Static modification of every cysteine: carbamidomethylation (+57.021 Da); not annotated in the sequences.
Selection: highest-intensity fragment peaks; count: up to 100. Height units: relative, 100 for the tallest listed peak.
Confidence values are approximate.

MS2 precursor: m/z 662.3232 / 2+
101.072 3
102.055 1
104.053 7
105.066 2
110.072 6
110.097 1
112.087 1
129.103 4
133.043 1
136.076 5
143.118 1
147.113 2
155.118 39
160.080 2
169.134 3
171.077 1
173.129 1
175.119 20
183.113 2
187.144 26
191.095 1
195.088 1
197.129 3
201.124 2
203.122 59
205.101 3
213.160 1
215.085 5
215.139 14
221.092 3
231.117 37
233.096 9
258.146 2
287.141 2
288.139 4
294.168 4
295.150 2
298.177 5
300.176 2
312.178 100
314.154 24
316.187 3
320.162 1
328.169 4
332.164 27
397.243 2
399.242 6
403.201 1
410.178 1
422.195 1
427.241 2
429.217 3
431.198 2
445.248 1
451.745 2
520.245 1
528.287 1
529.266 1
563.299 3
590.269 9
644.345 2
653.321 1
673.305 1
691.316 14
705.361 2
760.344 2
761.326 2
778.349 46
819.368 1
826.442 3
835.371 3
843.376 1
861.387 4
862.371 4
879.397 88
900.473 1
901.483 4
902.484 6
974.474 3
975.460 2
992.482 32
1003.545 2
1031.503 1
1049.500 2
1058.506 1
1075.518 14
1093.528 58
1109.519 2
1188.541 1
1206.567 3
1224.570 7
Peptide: VMTLTSTYDHR
P(correct): 99%
Precursor error: +2.2 ppm | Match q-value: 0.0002 | From protein: Multifunctional 2-oxoglutarate metabolism enzyme (kgd, A0ABY3YYC2) | Species: Streptomyces rimosus
Peak assignments: 104.05 is M immonium, 110.07 is H immonium, 112.09 is R-NH3 immonium, 136.08 is Y immonium, 175.12 is y1, 187.14 is internal TL-CO, 197.13 is internal TL-H2O, 203.12 is a2, 205.10 is internal MT-CO, 215.09 is internal MT-H2O, 215.14 is internal TL, 231.12 is b2, 233.10 is internal MT, 294.17 is y2-H2O, 295.15 is y2-NH3, 298.18 is internal TLT-H2O, 312.18 is y2, 314.15 is b3-H2O, 316.19 is internal TLT, 332.16 is b3, 410.18 is y3-NH3, 427.24 is b4-H2O, 431.20 is y7-H2O^2, 445.25 is b4, 528.29 is b5-H2O, 590.27 is y4, 653.32 is prec-H2O^2, 673.31 is y5-H2O, 691.32 is y5, 760.34 is y6-H2O, 761.33 is y6-NH3, 778.35 is y6, 861.39 is y7-H2O, 862.37 is y7-NH3, 879.40 is y7, 974.47 is y8-H2O, 975.46 is y8-NH3, 992.48 is y8, 1075.52 is y9-H2O, 1093.53 is y9, 1206.57 is y10-H2O, 1224.57 is y10

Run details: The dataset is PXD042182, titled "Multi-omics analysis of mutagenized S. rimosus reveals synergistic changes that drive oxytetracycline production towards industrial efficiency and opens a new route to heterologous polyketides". Taxonomy: Streptomyces rimosus subsp. rimosus. Cleaved with trypsin. The spectra were recorded on Q Exactive HF. Where isotope peaks gave a fragment's charge, it was converted to its singly charged m/z.